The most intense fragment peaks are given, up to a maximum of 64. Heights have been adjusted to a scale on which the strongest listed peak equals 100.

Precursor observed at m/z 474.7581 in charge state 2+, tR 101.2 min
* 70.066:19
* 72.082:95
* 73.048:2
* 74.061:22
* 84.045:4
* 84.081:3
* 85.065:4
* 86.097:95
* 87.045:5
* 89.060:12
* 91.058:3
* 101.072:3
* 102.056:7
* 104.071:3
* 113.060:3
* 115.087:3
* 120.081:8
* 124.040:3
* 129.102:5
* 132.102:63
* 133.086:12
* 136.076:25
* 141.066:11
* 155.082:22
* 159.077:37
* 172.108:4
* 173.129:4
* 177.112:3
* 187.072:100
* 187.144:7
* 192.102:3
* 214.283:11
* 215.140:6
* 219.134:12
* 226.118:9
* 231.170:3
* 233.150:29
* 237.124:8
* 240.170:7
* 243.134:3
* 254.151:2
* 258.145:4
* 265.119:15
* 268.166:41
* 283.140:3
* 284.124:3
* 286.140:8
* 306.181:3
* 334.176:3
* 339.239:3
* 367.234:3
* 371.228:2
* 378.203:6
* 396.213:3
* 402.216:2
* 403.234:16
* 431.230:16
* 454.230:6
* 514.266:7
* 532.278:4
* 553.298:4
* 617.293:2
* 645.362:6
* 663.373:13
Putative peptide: GEVPGLYTL
Assignment confidence: 90%
Intensity explained: 77%
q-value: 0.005
Protein: Cytoplasmic dynein 2 heavy chain 1 (DYNC2H1, Q8NCM8)
Peak assignments:
187.072: b_2
72.082: imm(V)
86.097: imm(L/I)
132.102: y_1
268.166: int. PGL
159.077: a_2
233.150: y_2
136.076: imm(Y)
155.082: int. PG
74.061: imm(T)
70.066: imm(P)
431.230: int. PGLY
265.119: int. YT
663.373: y_6
286.140: b_3
237.124: int. YT-CO
102.056: imm(E)
645.362: y_6-H2O
215.140: y_2-H2O
378.203: y_3-H2O
258.145: a_3
532.278: int. PGLYT
84.045: imm(E-H2O)
553.298: b_6
396.213: y_3
367.234: int. VPGL
334.176: int. GLY
254.151: int. VPG

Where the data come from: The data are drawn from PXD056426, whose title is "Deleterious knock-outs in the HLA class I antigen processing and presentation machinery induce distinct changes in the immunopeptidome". Sample from Homo sapiens. Protease treatment was omitted before the peptides were measured. Acquired on Q Exactive HF with HCD.